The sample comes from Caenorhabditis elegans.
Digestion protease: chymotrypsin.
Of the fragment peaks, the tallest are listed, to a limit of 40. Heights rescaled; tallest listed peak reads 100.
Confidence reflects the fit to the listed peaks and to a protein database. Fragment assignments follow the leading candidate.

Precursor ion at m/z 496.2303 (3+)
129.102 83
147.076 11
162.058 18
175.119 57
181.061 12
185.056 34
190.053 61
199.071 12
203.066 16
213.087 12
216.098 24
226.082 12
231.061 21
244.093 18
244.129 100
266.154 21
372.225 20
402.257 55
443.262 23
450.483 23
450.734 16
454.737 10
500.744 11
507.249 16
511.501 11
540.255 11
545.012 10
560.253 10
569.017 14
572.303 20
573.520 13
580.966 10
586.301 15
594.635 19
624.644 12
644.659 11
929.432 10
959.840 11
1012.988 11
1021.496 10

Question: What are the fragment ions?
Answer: 147.076 -> y1; 244.129 -> y2; 372.225 -> y3; 443.262 -> y4; 572.303 -> y5; 929.432 -> y8; 244.093 -> b2; 226.082 -> b2-H2O; 216.098 -> a2

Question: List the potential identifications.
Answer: NEDAKNENEAKPQ
Estimated probability: 99%

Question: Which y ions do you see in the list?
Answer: y1, y2, y3, y4, y5 and y8.

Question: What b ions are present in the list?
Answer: b2.